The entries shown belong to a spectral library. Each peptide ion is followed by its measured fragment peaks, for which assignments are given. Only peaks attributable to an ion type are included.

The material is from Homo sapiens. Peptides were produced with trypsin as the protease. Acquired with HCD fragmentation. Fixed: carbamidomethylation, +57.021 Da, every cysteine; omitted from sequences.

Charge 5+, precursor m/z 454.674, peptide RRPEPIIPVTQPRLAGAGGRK
169.134 | 4 [int PV-CO]
197.129 | 2 [int PV]
270.155 | 5 [b4^2]
280.166 | 3 [int PVT-H2O]
298.177 | 3 [int PVT]
318.683 | 3 [b5^2]
375.224 | 34 [b6^2]
417.257 | 10 [y4]
431.767 | 100 [b7^2]
469.943 | 3 [y14^3]
480.294 | 6 [b8^2]
483.280 | 4 [y10-NH3^2]
491.799 | 36 [y10^2]
529.828 | 15 [b9^2]
545.317 | 5 [y6]
547.314 | 8 [y11-NH3^2]
555.827 | 13 [y11^2]
571.350 | 6 [b10-H2O^2]
571.848 | 6 [b10-H2O^2+i]
580.353 | 5 [b10^2]
594.688 | 8 [b16^3]
597.347 | 3 [y12-H2O^2]
597.839 | 4 [y12-NH3^2]
606.352 | 54 [y12^2]
655.887 | 7 [y13^2]
704.415 | 12 [y14^2]
749.448 | 3 [b6]
Confidence: confident